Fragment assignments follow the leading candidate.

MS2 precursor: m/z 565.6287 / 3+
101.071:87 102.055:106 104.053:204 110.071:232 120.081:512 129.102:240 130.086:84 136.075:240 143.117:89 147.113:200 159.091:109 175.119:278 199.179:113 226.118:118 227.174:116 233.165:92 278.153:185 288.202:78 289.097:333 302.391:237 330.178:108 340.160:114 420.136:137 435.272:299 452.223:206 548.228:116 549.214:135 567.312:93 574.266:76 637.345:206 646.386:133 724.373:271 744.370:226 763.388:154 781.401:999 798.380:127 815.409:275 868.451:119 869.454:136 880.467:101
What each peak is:
175.119	y1
288.202	y2
435.272	y3
637.345	y5
724.373	y6
781.401	y7
880.467	y8
574.266	b5
744.370	b7
815.409	b8
763.388	y7-H2O
798.380	b8-NH3
226.118	int. PQ
340.160	int. PQN
101.071	imm. Q
104.053	imm. M
120.081	imm. F
Candidate sequences:
1) FPQNSIGAVGSAMFLR, secure, 99%
Modified residues: none
Molecular formula: C76H119N21O21S
Error: +1.9 ppm
Explained intensity: 54%
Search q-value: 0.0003
Measured neutral mass: 1693.864 Da
Order not fixed by the main ion series: F1-S5, I6-G7, A12-M13

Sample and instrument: The study covers Mus musculus and Rattus norvegicus. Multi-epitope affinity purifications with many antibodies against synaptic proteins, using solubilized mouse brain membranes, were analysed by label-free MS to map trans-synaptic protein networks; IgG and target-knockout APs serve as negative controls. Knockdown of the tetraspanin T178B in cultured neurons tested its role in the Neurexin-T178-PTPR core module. Experimental condition: material: brain membrane fraction; treatment: none (input membranes); method: Q Exactive HF-X, HCD top25. Digestion enzyme: trypsin. Fragmentation technique: HCD.